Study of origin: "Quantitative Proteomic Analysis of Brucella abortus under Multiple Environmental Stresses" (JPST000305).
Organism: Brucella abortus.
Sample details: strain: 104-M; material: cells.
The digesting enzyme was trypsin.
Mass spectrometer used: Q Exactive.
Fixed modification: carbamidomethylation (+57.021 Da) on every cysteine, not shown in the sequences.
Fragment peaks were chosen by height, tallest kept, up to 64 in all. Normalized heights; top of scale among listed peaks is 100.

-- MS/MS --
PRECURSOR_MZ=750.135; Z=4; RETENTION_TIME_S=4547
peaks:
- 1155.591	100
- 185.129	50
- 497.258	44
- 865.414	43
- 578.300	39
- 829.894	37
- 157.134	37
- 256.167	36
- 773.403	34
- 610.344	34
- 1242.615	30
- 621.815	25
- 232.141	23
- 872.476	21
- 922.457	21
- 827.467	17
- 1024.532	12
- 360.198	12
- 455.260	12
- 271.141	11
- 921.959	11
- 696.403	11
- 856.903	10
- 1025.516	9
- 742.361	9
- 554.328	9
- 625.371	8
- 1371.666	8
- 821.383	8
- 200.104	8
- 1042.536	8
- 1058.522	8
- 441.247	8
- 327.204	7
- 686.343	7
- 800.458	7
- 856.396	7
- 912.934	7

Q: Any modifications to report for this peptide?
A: No, none to report.

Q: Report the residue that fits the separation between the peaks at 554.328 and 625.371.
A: Measured gap 71.043 versus residue mass 71.037: a match to alanine (A).

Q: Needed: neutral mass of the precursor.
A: 2996.511 Da, from (m/z − 1.00728) × 4.

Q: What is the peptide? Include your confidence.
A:
1. ALAAGAVAAMAGSLLAGTEESPGEVYLHQGR (0.99)

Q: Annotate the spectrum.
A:
157.134  a2+
185.129  b2+
200.104  int(AAG)
232.141  y2+
256.167  b3+
271.141  int(AAGA)
327.204  b4+
360.198  y3+
455.260  b6+
497.258  y4+
554.328  b7+
578.300  y10++
610.344  y5+
621.815  y11++
625.371  b8+
686.343  y12++
696.403  b9+
773.403  y6+
821.383  y15-NH3++
829.894  y15++
856.396  y16-H2O++
856.903  y16-NH3++
865.414  y16++
872.476  y7+
912.934  y17-H2O++
921.959  y17++
922.457  y17++ isotope
1024.532  b13-H2O+
1042.536  b13+
1058.522  y9+
1155.591  y10+
1242.615  y11+
1371.666  y12+

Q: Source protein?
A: Inosine-5'-monophosphate dehydrogenase (guaB, Q577G1), residues 358 to 388.

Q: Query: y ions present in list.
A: y2, y3, y4, y5, y6, y7, y9, y10, y11, y12, y15, y16 and y17.

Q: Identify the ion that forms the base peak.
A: m/z 1155.591 corresponds to y10+, i.e. the last 10 residues (PGEVYLHQGR), charge 1+.